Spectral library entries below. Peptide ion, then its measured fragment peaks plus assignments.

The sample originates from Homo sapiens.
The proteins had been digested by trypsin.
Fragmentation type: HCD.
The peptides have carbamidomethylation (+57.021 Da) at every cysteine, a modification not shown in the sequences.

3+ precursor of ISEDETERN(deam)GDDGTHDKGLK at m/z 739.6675
{102.055, 209} [immonium E]
{129.102, 450} [y1-H2O]
{130.086, 139} [y1-NH3]
{147.113, 178} [y1]
{173.128, 480} [a2]
{183.113, 114} [b2-H2O]
{199.071, 73} [SE-H2O internal]
{201.123, 465} [b2]
{215.139, 89}
{217.081, 69} [SE internal]
{240.134, 63}
{243.133, 92}
{244.165, 85}
{245.076, 65} [ED internal]
{299.061, 83}
{312.155, 105} [b3-H2O]
{317.217, 152} [y3]
{332.108, 71} [SED internal]
{349.203, 65} [y6^2+]
{428.237, 259} [y8^2+]
{445.191, 65} [b4]
{445.313, 315} [y4]
{485.750, 238} [y9^2+]
{560.338, 76} [y5]
{571.775, 126} [y11^2+]
{672.962, 81} [y18^3+]
{696.301, 63}
{697.394, 80} [y6]
{701.972, 175} [y19^3+]
{727.659, 53}
{733.663, 158} [precursor-H2O^3+]
{736.848, 66}
{741.359, 130}
{780.384, 77}
{822.379, 82} [y15^2+]
{822.885, 114} [y15^2+ isotope]
{837.899, 96}
{855.467, 167} [y8]
{886.840, 53} [b16^2+]
{886.915, 104}
{887.905, 51}
{894.851, 54}
{901.087, 50}
{902.419, 113}
{935.904, 81} [y17-NH3^2+]
{944.418, 332} [y17^2+]
{962.366, 99}
{970.495, 81} [y9]
{979.400, 85} [b18^2+]
{988.404, 57}
{999.932, 111} [y18-H2O^2+]
{1000.432, 177} [y18-NH3^2+]
{1008.938, 481} [y18^2+]
{1021.947, 50}
{1034.453, 59}
{1034.941, 75}
{1043.450, 201} [y19-H2O^2+]
{1052.455, 1000} [y19^2+]
{1075.451, 71} [b9]
{1134.411, 72}
{1142.540, 78} [y11]
{1247.501, 107} [b11]
{1249.440, 78}
{1362.522, 77} [b12]
Match probability: 99%